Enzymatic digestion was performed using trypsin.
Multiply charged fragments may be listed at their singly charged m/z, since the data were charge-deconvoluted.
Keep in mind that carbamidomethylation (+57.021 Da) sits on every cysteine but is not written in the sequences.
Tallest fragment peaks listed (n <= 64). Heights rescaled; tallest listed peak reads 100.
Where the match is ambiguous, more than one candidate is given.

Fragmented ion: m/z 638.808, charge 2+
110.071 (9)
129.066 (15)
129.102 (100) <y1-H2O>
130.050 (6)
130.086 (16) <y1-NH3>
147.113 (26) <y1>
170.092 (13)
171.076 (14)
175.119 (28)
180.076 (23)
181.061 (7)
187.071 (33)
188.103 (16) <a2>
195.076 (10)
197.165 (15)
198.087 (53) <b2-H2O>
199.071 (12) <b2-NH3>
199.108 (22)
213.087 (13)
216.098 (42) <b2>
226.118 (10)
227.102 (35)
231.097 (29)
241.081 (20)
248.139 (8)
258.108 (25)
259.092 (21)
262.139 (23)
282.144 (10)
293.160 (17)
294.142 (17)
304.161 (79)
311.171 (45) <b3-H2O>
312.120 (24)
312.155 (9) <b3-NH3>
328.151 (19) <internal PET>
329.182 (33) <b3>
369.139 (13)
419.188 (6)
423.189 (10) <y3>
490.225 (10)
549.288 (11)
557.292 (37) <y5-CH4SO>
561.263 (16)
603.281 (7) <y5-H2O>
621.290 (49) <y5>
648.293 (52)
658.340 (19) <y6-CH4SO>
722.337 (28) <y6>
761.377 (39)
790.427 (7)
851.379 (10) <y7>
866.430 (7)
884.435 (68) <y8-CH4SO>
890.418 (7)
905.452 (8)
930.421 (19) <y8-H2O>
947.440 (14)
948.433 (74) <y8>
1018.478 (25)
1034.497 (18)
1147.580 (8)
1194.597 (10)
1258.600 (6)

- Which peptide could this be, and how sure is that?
  QSLPETPTM[+15.9949]EK - 99%

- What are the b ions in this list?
  b2 and b3.

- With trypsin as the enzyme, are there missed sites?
  Missed sites: 0.

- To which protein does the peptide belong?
  Xaa-Pro aminopeptidase ApepP (LOC118280984, A0A9R0EZF7, Spodoptera frugiperda), residues 162 to 172 (shared; other genes: 1).